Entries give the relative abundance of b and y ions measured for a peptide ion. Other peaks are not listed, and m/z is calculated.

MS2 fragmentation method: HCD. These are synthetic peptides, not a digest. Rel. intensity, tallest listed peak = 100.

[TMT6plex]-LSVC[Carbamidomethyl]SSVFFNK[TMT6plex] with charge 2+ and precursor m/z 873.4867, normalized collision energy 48
> 343.25 92 = b1;
> 376.28 33 = y1;
> 430.29 100 = b2;
> 490.32 20 = y2;
> 529.35 27 = b3;
> 637.39 11 = y3;
> 689.39 21 = b4;
> 776.42 17 = b5;
> 784.46 10 = y4;
> 863.45 20 = b6;
> 962.52 5 = b7;
> 1109.59 2 = b8

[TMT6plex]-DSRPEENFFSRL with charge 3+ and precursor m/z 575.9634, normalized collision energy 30
> 132.10 5 = y1;
> 294.67 32 = b3^2;
> 345.20 68 = b1;
> 407.72 16 = b5^2;
> 472.24 16 = b6^2;
> 522.30 11 = y4;
> 529.26 16 = b7^2;
> 569.78 5 = y9^2;
> 602.79 21 = b8^2;
> 669.37 11 = y5;
> 676.33 21 = b9^2;
> 691.35 100 = y11^2;
> 719.84 16 = b10^2;
> 783.41 11 = y6;
> 912.46 11 = y7;
> 1138.55 11 = y9

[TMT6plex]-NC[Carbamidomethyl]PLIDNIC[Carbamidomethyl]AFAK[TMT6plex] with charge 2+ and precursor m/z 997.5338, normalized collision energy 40
> 344.21 88 = b1;
> 376.28 74 = y1;
> 447.31 51 = y2;
> 504.24 100 = b2;
> 594.38 34 = y3;
> 601.30 23 = b3;
> 665.42 21 = y4;
> 714.38 64 = b4;
> 825.45 34 = y5;
> 827.46 23 = b5;
> 938.53 7 = y6;
> 942.49 46 = b6;
> 1052.58 13 = y7;
> 1056.53 34 = b7;
> 1167.60 12 = y8;
> 1169.62 9 = b8;
> 1280.69 3 = y9;
> 1329.65 5 = b9;
> 1400.69 1 = b10;
> 1490.82 2 = y11

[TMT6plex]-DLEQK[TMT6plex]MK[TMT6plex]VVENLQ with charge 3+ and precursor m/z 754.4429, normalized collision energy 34
> 147.08 100 = y1;
> 260.16 36 = y2;
> 345.20 64 = b1;
> 374.20 4 = y3;
> 458.28 16 = b2;
> 536.82 24 = b5^2;
> 602.34 20 = b6^2;
> 715.38 12 = b4;
> 773.97 8 = y9^2;
> 780.97 36 = b7^2;
> 830.51 32 = b8^2;
> 838.00 12 = y10^2;
> 880.04 28 = b9^2;
> 902.52 8 = y11^2;
> 944.56 24 = b10^2;
> 959.07 16 = y12^2;
> 1001.58 64 = b11^2;
> 1058.13 16 = b12^2;
> 1058.64 24 = y7;
> 1189.68 4 = y8

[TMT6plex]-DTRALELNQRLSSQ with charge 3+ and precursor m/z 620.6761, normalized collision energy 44
> 147.08 49 = y1;
> 234.11 23 = y2;
> 301.68 34 = b3^2;
> 321.14 3 = y3;
> 337.20 9 = b4^2;
> 345.20 100 = b1;
> 393.74 13 = b5^2;
> 434.22 2 = y4;
> 446.24 15 = b2;
> 458.26 58 = b6^2;
> 514.80 17 = b7^2;
> 571.82 32 = b8^2;
> 590.33 8 = y5;
> 602.35 3 = b3;
> 635.85 17 = b9^2;
> 673.38 2 = b4;
> 718.38 5 = y6;
> 758.42 13 = y13^2;
> 770.44 8 = b11^2;
> 832.43 11 = y7;
> 915.51 4 = b6;
> 945.51 11 = y8;
> 1028.59 2 = b7;
> 1074.55 7 = y9;
> 1142.64 2 = b8;
> 1187.64 4 = y10;
> 1258.68 4 = y11;
> 1270.70 1 = b9

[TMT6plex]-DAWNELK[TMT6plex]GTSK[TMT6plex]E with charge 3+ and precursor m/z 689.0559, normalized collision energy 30
> 345.20 100 = b1;
> 610.88 100 = y7^2;
> 658.37 100 = b7^2;
> 750.42 100 = y5

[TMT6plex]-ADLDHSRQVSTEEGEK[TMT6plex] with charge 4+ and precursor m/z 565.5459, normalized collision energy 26
> 253.16 5 = y2^2;
> 281.67 10 = y3^2;
> 346.19 6 = y4^2;
> 376.28 75 = y1;
> 384.87 1 = b8^3;
> 391.21 6 = b5^2;
> 410.72 3 = y5^2;
> 416.23 8 = b2;
> 417.89 7 = b9^3;
> 434.72 1 = b6^2;
> 446.90 9 = b10^3;
> 461.24 1 = y6^2;
> 480.59 13 = b11^3;
> 505.32 30 = y2;
> 512.77 2 = b7^2;
> 523.60 64 = b12^3;
> 539.28 5 = y12^3;
> 562.34 100 = y3;
> 566.61 87 = b13^3;
> 576.80 3 = b8^2;
> 585.62 34 = b14^3;
> 615.32 2 = y14^3;
> 626.34 16 = b9^2;
> 628.64 18 = b15^3;
> 644.35 11 = b4;
> 669.85 20 = b10^2;
> 691.38 38 = y4;
> 696.37 2 = y10^2;
> 720.38 28 = b11^2;
> 739.89 5 = y11^2;
> 784.90 76 = b12^2;
> 820.42 6 = y5;
> 849.42 29 = b13^2;
> 877.93 15 = b14^2;
> 921.47 2 = y6

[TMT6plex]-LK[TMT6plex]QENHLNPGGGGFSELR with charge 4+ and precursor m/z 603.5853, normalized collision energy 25
> 175.12 2 = y1;
> 288.20 9 = y2;
> 403.58 22 = b6^3;
> 441.27 18 = b7^3;
> 479.29 100 = b8^3;
> 488.75 62 = y10^2;
> 504.28 3 = y4;
> 511.64 6 = b9^3;
> 530.64 13 = b10^3;
> 536.33 9 = b5^2;
> 545.77 12 = y11^2;
> 549.65 5 = b11^3;
> 568.66 3 = b12^3;
> 587.67 3 = b13^3;
> 602.31 1 = y12^2;
> 604.86 29 = b6^2;
> 636.69 2 = b14^3;
> 651.35 1 = y5;
> 661.40 22 = b7^2;
> 708.37 3 = y6;
> 708.71 5 = b16^3;
> 718.42 51 = b8^2;
> 727.86 2 = y14^2;
> 765.39 4 = y7;
> 822.41 10 = y8;
> 879.43 9 = y9;
> 976.48 36 = y10;
> 1090.53 10 = y11

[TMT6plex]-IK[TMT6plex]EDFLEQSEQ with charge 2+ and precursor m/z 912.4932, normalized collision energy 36
> 147.08 42 = y1;
> 276.12 5 = y2;
> 343.25 11 = b1;
> 363.15 5 = y3;
> 491.21 2 = y4;
> 546.33 56 = b5^2;
> 602.87 60 = b6^2;
> 667.39 100 = b7^2;
> 700.51 8 = b2;
> 731.42 81 = b8^2;
> 774.94 29 = b9^2;
> 829.55 8 = b3;
> 839.46 19 = b10^2;
> 944.58 39 = b4;
> 1091.65 19 = b5;
> 1204.73 18 = b6;
> 1333.78 19 = b7;
> 1461.84 5 = b8;
> 1548.87 2 = b9

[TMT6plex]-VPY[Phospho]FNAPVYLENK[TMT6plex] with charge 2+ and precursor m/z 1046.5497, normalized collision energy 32
> 329.24 100 = b1;
> 376.28 8 = y1;
> 426.29 1 = b2;
> 490.32 11 = y2;
> 619.36 8 = y3;
> 669.32 2 = b3;
> 732.45 7 = y4;
> 816.39 1 = b4;
> 882.43 8 = y12^2;
> 895.51 9 = y5;
> 930.43 3 = b5;
> 994.58 1 = y6;
> 1001.47 6 = b6;
> 1091.63 21 = y7;
> 1162.67 5 = y8;
> 1197.59 2 = b8;
> 1276.71 3 = y9;
> 1360.65 1 = b9;
> 1423.78 3 = y10;
> 1602.78 1 = b11;
> 1763.86 18 = y12

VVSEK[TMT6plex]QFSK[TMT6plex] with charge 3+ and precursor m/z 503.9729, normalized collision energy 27
> 199.14 34 = b2;
> 286.18 5 = b3;
> 369.72 4 = y4^2;
> 376.28 18 = y1;
> 386.74 6 = b5^2;
> 463.31 69 = y2;
> 524.31 4 = b7^2;
> 548.35 20 = y5^2;
> 610.38 36 = y3;
> 612.87 12 = y6^2;
> 656.39 100 = y7^2;
> 705.92 4 = y8^2;
> 738.43 18 = y4;
> 772.48 5 = b5

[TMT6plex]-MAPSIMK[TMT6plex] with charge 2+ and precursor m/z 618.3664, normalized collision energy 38
> 361.21 100 = b1;
> 376.28 43 = y1;
> 402.75 3 = y5^2;
> 432.25 93 = b2;
> 438.26 1 = y6^2;
> 507.32 38 = y2;
> 529.30 3 = b3;
> 616.33 17 = b4;
> 620.40 14 = y3;
> 707.43 12 = y4;
> 729.42 16 = b5;
> 804.49 90 = y5;
> 860.46 9 = b6;
> 875.52 38 = y6